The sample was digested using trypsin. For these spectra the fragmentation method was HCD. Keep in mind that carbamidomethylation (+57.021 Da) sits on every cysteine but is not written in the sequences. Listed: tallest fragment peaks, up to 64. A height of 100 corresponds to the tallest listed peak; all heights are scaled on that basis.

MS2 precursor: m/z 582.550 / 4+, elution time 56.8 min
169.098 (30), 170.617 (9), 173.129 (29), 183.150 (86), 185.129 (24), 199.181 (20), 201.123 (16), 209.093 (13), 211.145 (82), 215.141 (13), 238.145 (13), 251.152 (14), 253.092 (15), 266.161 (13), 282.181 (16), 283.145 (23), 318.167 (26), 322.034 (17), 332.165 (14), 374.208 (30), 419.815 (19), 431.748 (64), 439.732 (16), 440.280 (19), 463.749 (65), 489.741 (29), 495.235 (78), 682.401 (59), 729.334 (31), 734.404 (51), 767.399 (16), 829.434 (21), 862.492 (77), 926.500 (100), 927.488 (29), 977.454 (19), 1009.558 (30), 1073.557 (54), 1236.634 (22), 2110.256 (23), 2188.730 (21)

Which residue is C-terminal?
That is lysine (K).

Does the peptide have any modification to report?
Yes. Reportable: oxidation on M14.

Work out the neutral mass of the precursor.
2326.171 Da, obtained as 4 × (m/z − 1.00728).

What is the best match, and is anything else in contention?
NKDHPAFAPLYFPM(ox)ELHRK (confidence 99%)

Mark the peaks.
ion	m/z
y3	440.280
y5	682.401
y6	829.434
y7	926.500
y7^2	463.749
y8	1073.557
y9	1236.634
b4	495.235
b6^2	332.165
b9^2	489.741
y7-64	862.492
y7-64^2	431.748
y8-64	1009.558
internal APL	282.181
internal PLY	374.208

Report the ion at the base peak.
Assignment for m/z 926.500: y7, i.e. the last 7 residues (PMELHRK), charge 1+.

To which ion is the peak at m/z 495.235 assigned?
The identity of the m/z 495.235 peak is b4: the first 4 residues (NKDH), charge 1+.

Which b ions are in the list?
b4, b6 and b9.